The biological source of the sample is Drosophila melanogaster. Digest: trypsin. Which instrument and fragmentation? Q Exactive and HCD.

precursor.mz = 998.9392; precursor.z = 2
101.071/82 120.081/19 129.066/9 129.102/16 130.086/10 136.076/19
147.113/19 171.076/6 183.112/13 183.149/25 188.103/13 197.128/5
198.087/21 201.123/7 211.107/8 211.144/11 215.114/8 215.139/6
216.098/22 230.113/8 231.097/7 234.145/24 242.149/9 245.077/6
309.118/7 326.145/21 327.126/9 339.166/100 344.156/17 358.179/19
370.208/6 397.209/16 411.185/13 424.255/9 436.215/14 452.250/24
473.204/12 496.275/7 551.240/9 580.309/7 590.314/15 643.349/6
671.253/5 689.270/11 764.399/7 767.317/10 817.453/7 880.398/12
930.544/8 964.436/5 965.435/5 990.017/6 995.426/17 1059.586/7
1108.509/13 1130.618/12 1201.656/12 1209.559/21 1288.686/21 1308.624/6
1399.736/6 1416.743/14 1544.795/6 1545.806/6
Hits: {"VTEDEDVTLDLTDDSSSR": 0.90}
Modified residues: none; Calculated monoisotopic mass: 1995.8757 Da; Explained intensity: 14%; Bonds covered: 9 of 17; Precursor neutral mass: 1995.864 Da
Matched peaks:
101.071/82 [unassigned] 120.081/19 [unassigned] 129.066/9 [unassigned] 129.102/16 [unassigned] 130.086/10 [unassigned] 136.076/19 [unassigned]
147.113/19 [unassigned] 171.076/6 [unassigned] 183.112/13 [b2-H2O] 183.149/25 [unassigned] 188.103/13 [unassigned] 197.128/5 [unassigned]
198.087/21 [unassigned] 201.123/7 [b2] 211.107/8 [unassigned] 211.144/11 [unassigned] 215.114/8 [unassigned] 215.139/6 [unassigned]
216.098/22 [unassigned] 230.113/8 [unassigned] 231.097/7 [unassigned] 234.145/24 [unassigned] 242.149/9 [unassigned] 245.077/6 [unassigned]
309.118/7 [unassigned] 326.145/21 [unassigned] 327.126/9 [unassigned] 339.166/100 [unassigned] 344.156/17 [unassigned] 358.179/19 [unassigned]
370.208/6 [unassigned] 397.209/16 [unassigned] 411.185/13 [unassigned] 424.255/9 [unassigned] 436.215/14 [y4] 452.250/24 [unassigned]
473.204/12 [unassigned] 496.275/7 [unassigned] 551.240/9 [y5] 580.309/7 [unassigned] 590.314/15 [unassigned] 643.349/6 [unassigned]
671.253/5 [b6-H2O] 689.270/11 [unassigned] 764.399/7 [unassigned] 767.317/10 [y7] 817.453/7 [unassigned] 880.398/12 [y8]
930.544/8 [unassigned] 964.436/5 [unassigned] 965.435/5 [unassigned] 990.017/6 [unassigned] 995.426/17 [y9] 1059.586/7 [unassigned]
1108.509/13 [y10] 1130.618/12 [unassigned] 1201.656/12 [unassigned] 1209.559/21 [y11] 1288.686/21 [unassigned] 1308.624/6 [y12]
1399.736/6 [unassigned] 1416.743/14 [unassigned] 1544.795/6 [unassigned] 1545.806/6 [unassigned]